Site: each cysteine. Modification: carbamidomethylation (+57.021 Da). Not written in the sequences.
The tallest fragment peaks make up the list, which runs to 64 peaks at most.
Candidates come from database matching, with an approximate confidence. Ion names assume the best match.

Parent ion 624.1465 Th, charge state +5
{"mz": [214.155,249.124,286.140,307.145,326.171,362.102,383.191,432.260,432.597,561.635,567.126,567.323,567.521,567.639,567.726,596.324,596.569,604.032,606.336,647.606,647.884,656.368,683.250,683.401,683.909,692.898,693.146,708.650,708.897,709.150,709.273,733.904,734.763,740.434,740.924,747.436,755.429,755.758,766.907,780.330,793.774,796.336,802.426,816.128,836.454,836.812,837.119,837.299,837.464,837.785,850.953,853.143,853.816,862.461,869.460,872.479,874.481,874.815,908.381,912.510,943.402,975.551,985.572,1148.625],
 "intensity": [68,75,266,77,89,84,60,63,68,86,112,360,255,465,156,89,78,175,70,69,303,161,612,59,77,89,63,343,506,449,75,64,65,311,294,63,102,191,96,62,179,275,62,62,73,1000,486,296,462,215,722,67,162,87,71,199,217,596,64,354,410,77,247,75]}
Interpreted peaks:
y11++ 647.88
y11+++ 432.26
y12++ +A 683.40
y13++ +N 740.43
y20+++ 755.43
y21+++ +D 793.77
y23+++ +LE 874.48
b3+ +LGD 286.14
b4+ +P 383.19
y11+++ M+1 432.60
y12++ M+1 683.91
y20+++ M+1 755.76
y23+++ M+1 874.82
Hits:
- LGDPLLEDTRM[Oxidation]GPLINAPHLERVLGFVK (90%)
PTMs: oxidation on M11 | Calculated mass: 3115.6852 Da | Precursor error: +3.5 ppm | Explained intensity: 19% | Protein's organism: Mus musculus | Precursor neutral mass: 3115.696 Da

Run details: The sample analysed here came from Mus musculus. Sample details: material: primary hepatocytes; genotype: liver-specific Cluh knockout. Protease used: trypsin. How were the spectra acquired? On Q Exactive, using HCD.